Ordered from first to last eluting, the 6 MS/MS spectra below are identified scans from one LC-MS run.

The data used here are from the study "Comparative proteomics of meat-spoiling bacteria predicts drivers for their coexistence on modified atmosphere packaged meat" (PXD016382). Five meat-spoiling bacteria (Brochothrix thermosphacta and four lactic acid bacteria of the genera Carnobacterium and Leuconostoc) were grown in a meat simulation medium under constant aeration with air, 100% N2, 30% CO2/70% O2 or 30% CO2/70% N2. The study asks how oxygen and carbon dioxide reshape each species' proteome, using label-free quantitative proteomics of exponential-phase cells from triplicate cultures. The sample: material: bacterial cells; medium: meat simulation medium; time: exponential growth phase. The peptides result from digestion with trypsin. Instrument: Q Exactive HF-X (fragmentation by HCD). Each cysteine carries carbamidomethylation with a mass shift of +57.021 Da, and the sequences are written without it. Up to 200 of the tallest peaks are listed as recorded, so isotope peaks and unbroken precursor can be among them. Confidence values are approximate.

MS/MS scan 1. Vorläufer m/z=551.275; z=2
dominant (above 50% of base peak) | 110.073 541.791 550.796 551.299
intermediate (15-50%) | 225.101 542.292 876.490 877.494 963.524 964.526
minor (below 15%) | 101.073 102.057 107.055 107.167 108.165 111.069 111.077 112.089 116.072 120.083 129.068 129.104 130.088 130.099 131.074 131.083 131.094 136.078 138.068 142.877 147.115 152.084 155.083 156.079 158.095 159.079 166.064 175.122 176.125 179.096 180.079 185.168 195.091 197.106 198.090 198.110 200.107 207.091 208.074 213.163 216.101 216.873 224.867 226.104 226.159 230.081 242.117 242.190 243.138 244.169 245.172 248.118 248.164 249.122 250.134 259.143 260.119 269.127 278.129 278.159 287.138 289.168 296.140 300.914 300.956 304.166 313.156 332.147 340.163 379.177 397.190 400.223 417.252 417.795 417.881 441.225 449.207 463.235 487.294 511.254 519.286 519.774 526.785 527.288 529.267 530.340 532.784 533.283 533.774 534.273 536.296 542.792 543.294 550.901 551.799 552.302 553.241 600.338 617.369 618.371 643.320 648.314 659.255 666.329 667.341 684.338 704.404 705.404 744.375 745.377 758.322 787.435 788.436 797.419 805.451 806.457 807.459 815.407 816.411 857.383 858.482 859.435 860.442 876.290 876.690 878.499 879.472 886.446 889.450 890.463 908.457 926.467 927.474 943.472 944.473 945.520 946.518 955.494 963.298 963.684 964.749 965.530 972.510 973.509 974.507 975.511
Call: SAGAATTTYMK
Conf.: 90%
Share of listed intensity explained: 8%
Bonds covered: 8 of 10
Ions assigned: 129.104 -> y1-18, 130.088 -> y1-17, 131.083 -> a2, 136.078 -> Y immonium, 147.115 -> y1, 159.079 -> b2, 198.090 -> b3-18, 216.101 -> b3, 259.143 -> a4, 269.127 -> b4-18, 278.159 -> y2, 287.138 -> b4, 313.156 -> y5-18^2, 340.163 -> b5-18, 441.225 -> y3, 463.235 -> y9-18^2, 643.320 -> y5, 744.375 -> y6, 745.377 -> y6 iso1, 815.407 -> y7, 816.411 -> y7 iso1, 886.446 -> y8, 943.472 -> y9, 944.473 -> y9 iso1
Likely co-fragmented peptide: HSATSSLIER (2+, m/z 550.80): 175.122 -> y1, 225.101 -> b2, 296.140 -> b3, 304.166 -> y2, 397.190 -> b4, 417.252 -> y3, 530.340 -> y4, 617.369 -> y5, 684.338 -> b7, 704.404 -> y6, 805.451 -> y7, 876.490 -> y8, 926.467 -> b9, 963.524 -> y9

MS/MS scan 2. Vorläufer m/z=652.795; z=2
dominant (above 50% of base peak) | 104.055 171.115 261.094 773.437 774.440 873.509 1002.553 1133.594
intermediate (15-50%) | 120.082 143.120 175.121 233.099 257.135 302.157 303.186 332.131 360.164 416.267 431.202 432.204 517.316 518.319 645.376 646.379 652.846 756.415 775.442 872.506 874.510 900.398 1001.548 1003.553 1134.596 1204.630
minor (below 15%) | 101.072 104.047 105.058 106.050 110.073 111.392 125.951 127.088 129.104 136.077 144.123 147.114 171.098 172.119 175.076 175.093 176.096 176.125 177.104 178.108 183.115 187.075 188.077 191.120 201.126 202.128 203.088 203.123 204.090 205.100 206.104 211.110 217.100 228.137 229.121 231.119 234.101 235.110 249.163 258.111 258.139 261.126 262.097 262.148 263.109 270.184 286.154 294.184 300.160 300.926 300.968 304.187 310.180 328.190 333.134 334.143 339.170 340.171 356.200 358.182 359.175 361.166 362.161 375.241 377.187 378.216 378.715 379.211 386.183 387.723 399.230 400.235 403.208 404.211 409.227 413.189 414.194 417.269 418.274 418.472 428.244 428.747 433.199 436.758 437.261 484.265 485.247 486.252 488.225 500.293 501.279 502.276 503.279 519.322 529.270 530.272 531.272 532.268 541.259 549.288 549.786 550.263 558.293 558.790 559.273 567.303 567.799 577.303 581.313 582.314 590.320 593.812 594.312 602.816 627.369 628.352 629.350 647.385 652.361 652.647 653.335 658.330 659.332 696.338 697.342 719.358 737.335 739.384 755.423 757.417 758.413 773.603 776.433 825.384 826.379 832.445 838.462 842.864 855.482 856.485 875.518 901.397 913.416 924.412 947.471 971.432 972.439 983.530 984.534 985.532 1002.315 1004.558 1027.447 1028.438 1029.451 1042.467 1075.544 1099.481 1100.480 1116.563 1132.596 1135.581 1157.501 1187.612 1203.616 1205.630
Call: FDAAYCSDLSR
Conf.: 90%
Share of listed intensity explained: 9%
Bonds covered: 9 of 10
Ions assigned: 120.082 -> F immonium, 136.077 -> Y immonium, 175.121 -> y1, 176.125 -> y1 iso1, 235.110 -> a2, 262.148 -> y2, 263.109 -> b2, 334.143 -> b3, 360.164 -> y6-18^2, 375.241 -> y3, 577.303 -> y5, 737.335 -> y6, 900.398 -> y7, 901.397 -> y7 iso1, 971.432 -> y8, 972.439 -> y8 iso1, 1042.467 -> y9, 1157.501 -> y10
Likely co-fragmented peptide: VAMEVQQTLQR (2+, m/z 651.85): 171.115 -> b2, 302.157 -> b3, 416.267 -> y3, 431.202 -> b4, 517.316 -> y4, 530.272 -> b5, 645.376 -> y5, 658.330 -> b6, 773.437 -> y6, 872.506 -> y7, 1001.548 -> y8, 1132.596 -> y9

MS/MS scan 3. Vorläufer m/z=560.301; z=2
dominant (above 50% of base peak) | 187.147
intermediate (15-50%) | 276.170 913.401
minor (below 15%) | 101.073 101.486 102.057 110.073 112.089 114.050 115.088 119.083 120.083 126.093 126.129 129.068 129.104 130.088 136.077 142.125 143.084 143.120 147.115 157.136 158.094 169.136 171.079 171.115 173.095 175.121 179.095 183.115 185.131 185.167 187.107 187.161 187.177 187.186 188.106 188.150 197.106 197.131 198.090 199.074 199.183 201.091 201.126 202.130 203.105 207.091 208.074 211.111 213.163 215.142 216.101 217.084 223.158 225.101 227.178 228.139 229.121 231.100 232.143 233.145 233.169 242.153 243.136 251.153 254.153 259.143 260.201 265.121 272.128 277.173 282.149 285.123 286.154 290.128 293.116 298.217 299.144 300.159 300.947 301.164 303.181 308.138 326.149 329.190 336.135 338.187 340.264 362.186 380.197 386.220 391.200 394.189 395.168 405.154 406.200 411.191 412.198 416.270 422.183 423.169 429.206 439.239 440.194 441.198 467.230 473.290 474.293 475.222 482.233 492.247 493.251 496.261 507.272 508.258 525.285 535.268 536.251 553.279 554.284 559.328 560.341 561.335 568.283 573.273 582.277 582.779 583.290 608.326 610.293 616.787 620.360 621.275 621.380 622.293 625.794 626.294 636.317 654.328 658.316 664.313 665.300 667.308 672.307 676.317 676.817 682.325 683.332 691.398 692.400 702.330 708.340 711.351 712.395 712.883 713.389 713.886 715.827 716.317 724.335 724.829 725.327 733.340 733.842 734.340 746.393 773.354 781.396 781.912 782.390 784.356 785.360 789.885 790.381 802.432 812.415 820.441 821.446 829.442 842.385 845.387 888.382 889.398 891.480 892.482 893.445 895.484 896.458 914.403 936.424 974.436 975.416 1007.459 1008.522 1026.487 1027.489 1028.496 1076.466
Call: EVAEAFGIQR
Conf.: 90%
Share of listed intensity explained: 16%
Bonds covered: 8 of 9
Ions assigned: 101.073 -> Q immonium, 102.057 -> a1, 112.089 -> R-17 immonium, 120.083 -> F immonium, 158.094 -> y1-17, 175.121 -> y1, 201.126 -> a2, 202.130 -> a2 iso1, 211.111 -> b2-18, 229.121 -> b2, 282.149 -> b3-18, 286.154 -> y2-17, 300.159 -> b3, 301.164 -> b3 iso1, 303.181 -> y2, 411.191 -> b4-18, 416.270 -> y3, 429.206 -> b4, 473.290 -> y4, 474.293 -> y4 iso1, 482.233 -> b5-18, 620.360 -> y5, 691.398 -> y6, 692.400 -> y6 iso1, 802.432 -> y7-18, 820.441 -> y7, 821.446 -> y7 iso1, 891.480 -> y8, 892.482 -> y8 iso1

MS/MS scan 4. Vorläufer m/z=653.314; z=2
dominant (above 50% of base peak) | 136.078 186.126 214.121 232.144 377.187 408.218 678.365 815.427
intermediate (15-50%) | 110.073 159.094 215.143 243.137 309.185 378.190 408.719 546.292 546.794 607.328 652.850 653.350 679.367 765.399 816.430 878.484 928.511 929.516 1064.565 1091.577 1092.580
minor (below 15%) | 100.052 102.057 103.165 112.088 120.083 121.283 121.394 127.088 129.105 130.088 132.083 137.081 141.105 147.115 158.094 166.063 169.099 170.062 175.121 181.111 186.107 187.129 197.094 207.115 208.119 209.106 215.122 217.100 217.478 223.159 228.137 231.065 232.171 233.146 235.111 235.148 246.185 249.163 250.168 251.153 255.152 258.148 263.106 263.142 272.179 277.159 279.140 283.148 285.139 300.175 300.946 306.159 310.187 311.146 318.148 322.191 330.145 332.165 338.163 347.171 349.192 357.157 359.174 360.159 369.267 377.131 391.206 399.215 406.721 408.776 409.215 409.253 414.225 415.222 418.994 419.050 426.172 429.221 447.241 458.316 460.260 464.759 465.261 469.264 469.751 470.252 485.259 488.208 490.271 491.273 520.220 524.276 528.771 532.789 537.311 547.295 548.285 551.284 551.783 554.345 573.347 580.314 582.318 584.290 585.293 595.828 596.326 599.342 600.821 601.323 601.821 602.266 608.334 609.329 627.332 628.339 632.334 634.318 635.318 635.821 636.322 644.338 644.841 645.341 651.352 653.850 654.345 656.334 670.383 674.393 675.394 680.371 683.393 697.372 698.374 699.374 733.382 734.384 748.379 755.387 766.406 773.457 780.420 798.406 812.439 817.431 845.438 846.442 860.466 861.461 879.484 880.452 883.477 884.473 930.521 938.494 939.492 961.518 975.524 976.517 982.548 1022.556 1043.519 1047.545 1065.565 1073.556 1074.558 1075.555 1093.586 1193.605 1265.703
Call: FDYFVSGDEVK
Conf.: 90%
Share of listed intensity explained: 7%
Bonds covered: 6 of 10
Ions assigned: 102.057 -> E immonium, 120.083 -> F immonium, 129.105 -> y1-18, 130.088 -> y1-17, 136.078 -> Y immonium, 137.081 -> Y immonium iso1, 147.115 -> y1, 235.111 -> a2, 246.185 -> y2, 263.106 -> b2, 426.172 -> b3, 634.318 -> y6, 635.318 -> y6 iso1, 733.382 -> y7, 734.384 -> y7 iso1, 880.452 -> y8, 1043.519 -> y9
Likely co-fragmented peptide: NVYIHAFLDGR (2+, m/z 652.85): 175.121 -> y1, 214.121 -> b2, 232.144 -> y2, 347.171 -> y3, 377.187 -> b3, 460.260 -> y4, 490.271 -> b4, 607.328 -> y5, 627.332 -> b5, 678.365 -> y6, 698.374 -> b6, 815.427 -> y7, 845.438 -> b7, 928.511 -> y8, 1073.556 -> b9, 1091.577 -> y9

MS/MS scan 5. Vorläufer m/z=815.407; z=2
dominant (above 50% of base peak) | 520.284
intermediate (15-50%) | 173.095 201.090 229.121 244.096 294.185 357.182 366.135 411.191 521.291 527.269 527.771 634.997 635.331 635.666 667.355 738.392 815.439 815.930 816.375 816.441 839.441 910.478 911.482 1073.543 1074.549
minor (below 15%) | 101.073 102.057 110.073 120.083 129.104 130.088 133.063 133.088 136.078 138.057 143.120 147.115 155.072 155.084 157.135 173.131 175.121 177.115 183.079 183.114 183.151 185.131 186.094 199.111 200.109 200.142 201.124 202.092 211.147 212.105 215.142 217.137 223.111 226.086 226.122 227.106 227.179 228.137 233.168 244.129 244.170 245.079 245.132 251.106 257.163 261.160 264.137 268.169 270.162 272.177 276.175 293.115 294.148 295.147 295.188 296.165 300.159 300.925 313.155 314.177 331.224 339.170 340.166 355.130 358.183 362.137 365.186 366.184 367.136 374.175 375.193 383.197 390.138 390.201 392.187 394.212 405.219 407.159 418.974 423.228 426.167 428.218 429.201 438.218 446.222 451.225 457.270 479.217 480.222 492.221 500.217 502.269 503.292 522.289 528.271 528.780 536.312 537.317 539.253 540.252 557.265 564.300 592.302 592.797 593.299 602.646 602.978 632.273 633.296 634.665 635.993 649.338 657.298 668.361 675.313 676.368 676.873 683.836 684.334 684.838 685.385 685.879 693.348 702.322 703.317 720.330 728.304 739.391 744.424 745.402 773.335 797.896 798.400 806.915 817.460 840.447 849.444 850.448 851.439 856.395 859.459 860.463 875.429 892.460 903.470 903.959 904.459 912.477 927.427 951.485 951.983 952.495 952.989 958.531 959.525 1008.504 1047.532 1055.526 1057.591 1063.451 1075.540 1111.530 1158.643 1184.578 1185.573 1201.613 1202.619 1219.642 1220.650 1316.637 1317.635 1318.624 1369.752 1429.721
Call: EALDQYATAFPEFK
Conf.: 99%
Share of listed intensity explained: 51%
Bonds covered: 12 of 13
Ions assigned: 101.073 -> Q immonium, 102.057 -> a1, 120.083 -> F immonium, 129.104 -> y1-18, 130.088 -> y1-17, 136.078 -> Y immonium, 147.115 -> y1, 157.135 -> int(AL-28), 173.095 -> a2, 183.079 -> b2-18, 185.131 -> int(AL), 199.111 -> int(PE-28), 201.090 -> b2, 201.124 -> int(LD-28), 202.092 -> b2 iso1, 217.137 -> int(FP-28), 227.106 -> int(PE), 229.121 -> int(LD), 244.096 -> int(DQ), 245.132 -> int(FP), 276.175 -> y2-18, 294.185 -> y2, 295.188 -> y2 iso1, 296.165 -> b3-18, 300.159 -> int(ALD), 314.177 -> b3, 357.182 -> int(LDQ), 358.183 -> int(LDQ) iso1, 374.175 -> int(FPE), 405.219 -> y3-18, 407.159 -> int(DQY), 411.191 -> b4-18, 423.228 -> y3, 428.218 -> int(ALDQ), 429.201 -> b4, 502.269 -> y4-18, 520.284 -> y4, 521.291 -> y4 iso1, 522.289 -> y4 iso2, 539.253 -> b5-18, 540.252 -> b5-18 iso1, 557.265 -> b5, 592.302 -> y10-18^2, 649.338 -> y5-18, 667.355 -> y5, 668.361 -> y5 iso1, 702.322 -> b6-18, 720.330 -> b6, 738.392 -> y6, 739.391 -> y6 iso1, 839.441 -> y7, 840.447 -> y7 iso1, 892.460 -> y8-18, 910.478 -> y8, 911.482 -> y8 iso1, 1055.526 -> y9-18, 1073.543 -> y9, 1074.549 -> y9 iso1, 1184.578 -> y10-17, 1185.573 -> y10-17 iso1, 1201.613 -> y10, 1202.619 -> y10 iso1, 1316.637 -> y11, 1317.635 -> y11 iso1, 1429.721 -> y12
Likely co-fragmented peptide: FLPNTVVDGLAIENK (2+, m/z 815.46): 261.160 -> y2, 390.201 -> y3, 503.292 -> y4, 859.459 -> y8, 958.531 -> y9, 1369.752 -> b13

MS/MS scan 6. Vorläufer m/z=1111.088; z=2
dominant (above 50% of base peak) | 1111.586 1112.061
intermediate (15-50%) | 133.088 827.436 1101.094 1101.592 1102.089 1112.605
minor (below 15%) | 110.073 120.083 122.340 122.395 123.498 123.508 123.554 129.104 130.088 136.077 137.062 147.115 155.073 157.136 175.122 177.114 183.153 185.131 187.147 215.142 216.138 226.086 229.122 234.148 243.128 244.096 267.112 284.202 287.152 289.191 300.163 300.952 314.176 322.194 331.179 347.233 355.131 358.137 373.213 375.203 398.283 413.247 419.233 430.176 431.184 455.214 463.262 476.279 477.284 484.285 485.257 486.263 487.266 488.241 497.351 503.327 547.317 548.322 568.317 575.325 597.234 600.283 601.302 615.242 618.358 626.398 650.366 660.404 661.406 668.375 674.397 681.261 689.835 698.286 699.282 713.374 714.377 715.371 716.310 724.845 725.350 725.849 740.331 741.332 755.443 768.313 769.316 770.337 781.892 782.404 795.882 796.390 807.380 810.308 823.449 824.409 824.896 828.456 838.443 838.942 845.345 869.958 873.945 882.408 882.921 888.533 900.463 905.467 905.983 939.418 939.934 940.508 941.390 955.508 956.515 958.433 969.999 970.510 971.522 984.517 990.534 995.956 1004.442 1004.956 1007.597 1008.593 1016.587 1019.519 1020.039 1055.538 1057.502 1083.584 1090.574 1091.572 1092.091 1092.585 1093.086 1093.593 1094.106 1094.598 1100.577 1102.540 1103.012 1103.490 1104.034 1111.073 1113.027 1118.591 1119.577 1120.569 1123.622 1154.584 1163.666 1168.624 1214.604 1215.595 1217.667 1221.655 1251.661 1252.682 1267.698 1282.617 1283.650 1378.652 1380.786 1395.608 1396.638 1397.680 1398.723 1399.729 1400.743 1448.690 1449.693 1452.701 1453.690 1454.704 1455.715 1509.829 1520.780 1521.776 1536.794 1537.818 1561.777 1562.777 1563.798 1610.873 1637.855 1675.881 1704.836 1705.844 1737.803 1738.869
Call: AIVEATTHFEDYALLAELSK
Conf.: 90%
Share of listed intensity explained: 10%
Bonds covered: 14 of 19
Ions assigned: 110.073 -> H immonium, 120.083 -> F immonium, 129.104 -> y1-18, 130.088 -> y1-17, 136.077 -> Y immonium, 147.115 -> y1, 157.136 -> a2, 185.131 -> b2, 216.138 -> y2-18, 234.148 -> y2, 284.202 -> b3, 347.233 -> y3, 413.247 -> b4, 476.279 -> y4, 477.284 -> y4 iso1, 484.285 -> b5, 547.317 -> y5, 548.322 -> y5 iso1, 660.404 -> y6, 661.406 -> y6 iso1, 668.375 -> b7-18, 724.845 -> b13^2, 823.449 -> b8, 1007.597 -> y9, 1251.661 -> y11, 1398.723 -> y12, 1399.729 -> y12 iso1, 1400.743 -> y12 iso2, 1448.690 -> b13, 1449.693 -> b13 iso1, 1561.777 -> b14, 1562.777 -> b14 iso1